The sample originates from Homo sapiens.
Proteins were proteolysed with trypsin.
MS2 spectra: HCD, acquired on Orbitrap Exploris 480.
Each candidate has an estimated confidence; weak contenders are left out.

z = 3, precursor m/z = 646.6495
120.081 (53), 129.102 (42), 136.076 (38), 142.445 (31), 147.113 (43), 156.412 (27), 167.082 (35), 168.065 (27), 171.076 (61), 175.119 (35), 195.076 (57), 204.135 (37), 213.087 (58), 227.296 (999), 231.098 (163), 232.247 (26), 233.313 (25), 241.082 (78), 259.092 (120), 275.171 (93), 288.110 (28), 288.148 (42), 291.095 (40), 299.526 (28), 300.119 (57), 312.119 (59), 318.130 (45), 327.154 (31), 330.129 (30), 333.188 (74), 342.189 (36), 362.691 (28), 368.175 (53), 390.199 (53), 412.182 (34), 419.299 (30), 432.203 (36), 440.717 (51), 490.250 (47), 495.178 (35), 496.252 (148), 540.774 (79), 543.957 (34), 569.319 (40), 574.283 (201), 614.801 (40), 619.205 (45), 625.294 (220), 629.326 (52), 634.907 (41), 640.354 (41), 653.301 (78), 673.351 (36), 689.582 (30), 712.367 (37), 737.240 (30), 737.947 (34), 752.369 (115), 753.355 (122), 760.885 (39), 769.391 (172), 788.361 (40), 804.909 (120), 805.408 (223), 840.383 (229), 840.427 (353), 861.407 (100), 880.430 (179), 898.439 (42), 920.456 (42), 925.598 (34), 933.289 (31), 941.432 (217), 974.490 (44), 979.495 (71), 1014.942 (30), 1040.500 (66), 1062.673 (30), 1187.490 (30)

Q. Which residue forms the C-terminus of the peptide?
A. R, arginine.

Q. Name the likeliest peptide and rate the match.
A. EEAANRVQVTSQEYSAR [confident]

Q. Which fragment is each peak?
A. 175.119 [y1], 333.188 [y3], 496.252 [y4], 625.294 [y5], 753.355 [y6], 840.383 [y7], 941.432 [y8], 1040.500 [y9], 712.367 [y12^2+], 769.391 [y13^2+], 804.909 [y14^2+], 840.427 [y15^2+], 259.092 [b2], 330.129 [b3], 898.439 [b8], 368.175 [y6-H2O^2+], 412.182 [y7-NH3^2+], 241.082 [b2-H2O], 312.119 [b3-H2O], 653.301 [b6-H2O], 327.154 [b6-H2O^2+], 752.369 [b7-H2O], 880.430 [b8-H2O], 440.717 [b8-H2O^2+], 979.495 [b9-H2O], 490.250 [b9-H2O^2+], 540.774 [b10-H2O^2+], 231.098 [a2], 342.189 [internal-ANR], 136.076 [Imm-Y], 805.408 [y14^2+ iso1]

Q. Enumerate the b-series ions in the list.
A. b2, b3 and b8.